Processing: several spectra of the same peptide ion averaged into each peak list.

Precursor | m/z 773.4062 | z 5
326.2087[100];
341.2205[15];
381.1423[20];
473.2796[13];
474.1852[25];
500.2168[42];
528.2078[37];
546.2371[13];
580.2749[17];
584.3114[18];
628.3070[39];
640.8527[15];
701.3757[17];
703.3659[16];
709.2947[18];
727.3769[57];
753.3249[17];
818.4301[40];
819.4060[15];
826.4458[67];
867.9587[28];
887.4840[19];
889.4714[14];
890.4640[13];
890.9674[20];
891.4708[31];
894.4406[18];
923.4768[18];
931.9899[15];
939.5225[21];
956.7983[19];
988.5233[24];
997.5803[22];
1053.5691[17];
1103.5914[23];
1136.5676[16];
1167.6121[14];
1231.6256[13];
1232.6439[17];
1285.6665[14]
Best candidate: RDAVGEVVLNNLYSQTQLQVSFGINMVALHHGQPK (prob. 90%)
Elemental formula: C170H272N50O51S | Calculated monoisotopic mass: 3861.9948 Da | Matched intensity: 48% | Cleavages seen: 15 of 34 | Protein: DNA gyrase subunit A (gyrA, P0AES4) | Taxon: Escherichia coli | Order not fixed by the main ion series: R1-E6, Y13-Q17, S21-F22, G23-I24, N25-V27, A28-L29, H30-K35
Fragment assignments:
b8: 826.4458
b7: 727.3769
y15^2+: 818.4301
b6: 628.3070
y16^2+: 867.9587
y18^2+: 988.5233
b9: 939.5225
y8: 887.4840
b11^2+: 584.3114
y17-NH3^2+: 923.4768
y13^2+: 701.3757
y11 isotope: 1232.6439
b10: 1053.5691
y6: 703.3659
b12^2+: 640.8527
int(LQV): 341.2205
y17^2+: 931.9899
b11: 1167.6121
y11: 1231.6256

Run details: The sample material stems from Escherichia coli. Fragmentation type: HCD.